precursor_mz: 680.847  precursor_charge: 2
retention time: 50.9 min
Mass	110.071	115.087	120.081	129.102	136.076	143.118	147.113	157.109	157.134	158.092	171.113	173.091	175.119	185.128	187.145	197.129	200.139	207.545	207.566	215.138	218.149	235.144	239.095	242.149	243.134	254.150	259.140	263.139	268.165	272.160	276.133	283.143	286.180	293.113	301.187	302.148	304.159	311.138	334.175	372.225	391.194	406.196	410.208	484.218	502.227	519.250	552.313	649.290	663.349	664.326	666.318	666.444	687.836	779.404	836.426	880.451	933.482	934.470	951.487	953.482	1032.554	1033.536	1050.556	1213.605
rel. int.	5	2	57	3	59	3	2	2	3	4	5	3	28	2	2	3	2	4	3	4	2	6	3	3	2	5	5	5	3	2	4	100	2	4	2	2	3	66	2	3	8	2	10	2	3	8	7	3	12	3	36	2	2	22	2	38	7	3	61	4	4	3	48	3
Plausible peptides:
* FYVATLFQSER [firm]
Modifications: none; Elemental formula: C64H93N15O18; Calculated monoisotopic mass: 1359.6823 Da; Explained intensity: 87%; Backbone bonds with an ion: 10 of 10; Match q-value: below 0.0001; Residues whose order the peaks leave open: none
Fragment ions: 175.119 (y1); 304.159 (y2); 391.194 (y3); 519.250 (y4); 666.318 (y5); 779.404 (y6); 880.451 (y7); 951.487 (y8); 1050.556 (y9); 1213.605 (y10); 311.138 (b2); 410.208 (b3); 157.109 (y1-H2O); 158.092 (y1-NH3); 502.227 (y4-NH3); 649.290 (y5-NH3); 933.482 (y8-H2O); 934.470 (y8-NH3); 1032.554 (y9-H2O); 1033.536 (y9-NH3); 953.482 (b8-NH3); 283.143 (a2); 143.118 (internal-VA-CO); 171.113 (internal-VA); 173.091 (internal-AT); 187.145 (internal-TL-CO); 197.129 (internal-TL-H2O); 215.138 (internal-TL); 235.144 (internal-YV-CO); 254.150 (internal-VAT-H2O); 263.139 (internal-YV); 272.160 (internal-VAT); 276.133 (internal-FQ); 334.175 (internal-YVA); 120.081 (immonium F); 136.076 (immonium Y)

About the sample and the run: enzyme=trypsin. MS/MS on Q Exactive, fragmentation by HCD.